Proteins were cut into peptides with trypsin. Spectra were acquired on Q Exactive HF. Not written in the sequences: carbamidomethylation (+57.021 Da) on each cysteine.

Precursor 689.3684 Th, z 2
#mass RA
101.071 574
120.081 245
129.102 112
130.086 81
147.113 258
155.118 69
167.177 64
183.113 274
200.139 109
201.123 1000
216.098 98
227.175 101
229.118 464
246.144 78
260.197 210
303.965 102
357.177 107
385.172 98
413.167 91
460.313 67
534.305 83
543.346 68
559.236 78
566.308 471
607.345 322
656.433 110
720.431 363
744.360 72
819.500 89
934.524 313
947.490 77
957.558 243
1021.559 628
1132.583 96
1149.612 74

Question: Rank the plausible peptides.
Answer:
* N(+0.98)LQSDVLM(+15.99)TVIK (confidence 98%)

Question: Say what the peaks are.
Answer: Q immonium = 101.071, y1-H2O = 129.102, y1-NH3 = 130.086, y1 = 147.113, a2 = 201.123, int(QS) = 216.098, b2 = 229.118, y2 = 260.197, b3 = 357.177, y4 = 460.313, y5-CH4SO = 543.346, b5 = 559.236, y10-H2O(2+) = 566.308, y5 = 607.345, y6-CH4SO = 656.433, y6 = 720.431, y7 = 819.500, y8 = 934.524, y9-CH4SO = 957.558, y9 = 1021.559, y10-NH3 = 1132.583, y10 = 1149.612

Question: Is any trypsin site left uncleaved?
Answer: No missed sites.